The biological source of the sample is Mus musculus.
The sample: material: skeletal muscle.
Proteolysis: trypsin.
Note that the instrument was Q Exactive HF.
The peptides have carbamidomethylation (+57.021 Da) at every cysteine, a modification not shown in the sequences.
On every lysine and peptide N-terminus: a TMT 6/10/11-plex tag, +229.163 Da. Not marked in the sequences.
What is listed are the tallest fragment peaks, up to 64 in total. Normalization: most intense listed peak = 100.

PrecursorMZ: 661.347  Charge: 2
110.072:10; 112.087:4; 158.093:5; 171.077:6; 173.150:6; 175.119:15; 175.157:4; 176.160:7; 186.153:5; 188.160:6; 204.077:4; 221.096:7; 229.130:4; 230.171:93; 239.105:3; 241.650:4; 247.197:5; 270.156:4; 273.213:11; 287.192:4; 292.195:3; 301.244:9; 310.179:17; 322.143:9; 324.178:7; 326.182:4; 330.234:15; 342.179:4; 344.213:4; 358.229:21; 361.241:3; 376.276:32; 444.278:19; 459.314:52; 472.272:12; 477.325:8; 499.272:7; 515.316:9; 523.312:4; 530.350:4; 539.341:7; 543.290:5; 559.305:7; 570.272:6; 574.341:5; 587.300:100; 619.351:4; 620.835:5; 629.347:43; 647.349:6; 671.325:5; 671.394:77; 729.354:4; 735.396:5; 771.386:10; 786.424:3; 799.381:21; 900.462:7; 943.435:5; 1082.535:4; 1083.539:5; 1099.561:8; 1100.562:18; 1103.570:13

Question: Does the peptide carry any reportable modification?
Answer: Yep: oxidation on M6.

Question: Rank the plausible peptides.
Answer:
1. QNDPDM[+15.9949]K [firm]

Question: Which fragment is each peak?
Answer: {"b3": 587.300, "tag ion": 230.171, "y4-CH4SO": 671.394, "y2-CH4SO": 459.314, "precursor-CH4SO(2+)": 629.347, "y1": 376.276, "b5": 799.381, "b1": 358.229, "a2": 444.278, "a1": 330.234, "b2": 472.272, "a5": 771.386, "y6-CH4SO": 900.462, "a3": 559.305, "b3-NH3": 570.272, "y3-CH4SO": 574.341, "y4": 735.396, "y2": 523.312, "y5-CH4SO": 786.424}

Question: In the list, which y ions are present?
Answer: y1, y2 and y4.

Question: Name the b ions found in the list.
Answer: b1, b2, b3 and b5.